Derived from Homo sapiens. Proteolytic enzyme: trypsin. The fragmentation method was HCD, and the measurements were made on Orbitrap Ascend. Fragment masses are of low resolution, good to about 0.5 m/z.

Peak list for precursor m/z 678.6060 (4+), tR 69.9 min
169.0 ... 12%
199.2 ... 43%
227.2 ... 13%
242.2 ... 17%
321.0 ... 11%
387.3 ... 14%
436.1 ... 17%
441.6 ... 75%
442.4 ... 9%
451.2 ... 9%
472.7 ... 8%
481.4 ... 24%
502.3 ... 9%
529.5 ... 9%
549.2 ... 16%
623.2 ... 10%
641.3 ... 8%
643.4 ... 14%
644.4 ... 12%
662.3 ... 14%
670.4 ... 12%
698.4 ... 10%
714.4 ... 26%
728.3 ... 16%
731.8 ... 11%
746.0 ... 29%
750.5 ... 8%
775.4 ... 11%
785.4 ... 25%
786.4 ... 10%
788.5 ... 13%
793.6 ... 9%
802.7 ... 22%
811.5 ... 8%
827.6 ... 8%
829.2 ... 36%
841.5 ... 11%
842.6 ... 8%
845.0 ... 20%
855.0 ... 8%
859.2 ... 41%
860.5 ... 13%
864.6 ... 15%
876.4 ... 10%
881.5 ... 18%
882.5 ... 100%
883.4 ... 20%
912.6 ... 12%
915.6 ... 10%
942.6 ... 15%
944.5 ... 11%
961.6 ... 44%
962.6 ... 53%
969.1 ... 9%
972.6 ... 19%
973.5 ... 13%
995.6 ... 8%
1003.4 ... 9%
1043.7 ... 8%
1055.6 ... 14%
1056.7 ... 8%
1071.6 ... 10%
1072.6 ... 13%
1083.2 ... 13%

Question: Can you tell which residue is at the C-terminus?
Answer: K, that is, lysine.

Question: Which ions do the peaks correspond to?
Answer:
ion	m/z
y9	882.5
y9++	441.6
a2	199.2
b14++	859.2
y22+++	829.2
y7	714.4
y8	785.4
b13++	802.7
y9 13C	883.4
y2	242.2
b5	662.3
b3	387.3
y6	643.4
b2	227.2
a7	860.5
y20++ or b19-H2O++	1083.2
y17++	912.6
b6	775.4
b15++	915.6
y8 13C	786.4
y18++	969.1
b13-H2O++	793.6
b8	1003.4
y16++	855.0
y10	995.6

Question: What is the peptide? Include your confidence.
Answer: {"LIC(cam)C(cam)DILDVLDK(+8)HLIPAANTGESK(+8)": 0.99}

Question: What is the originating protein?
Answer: 14-3-3 protein epsilon (YWHAE, P62258), residues 95 to 118.

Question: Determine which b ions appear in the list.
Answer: b2, b3, b5, b6, b8, b13, b14 and b15.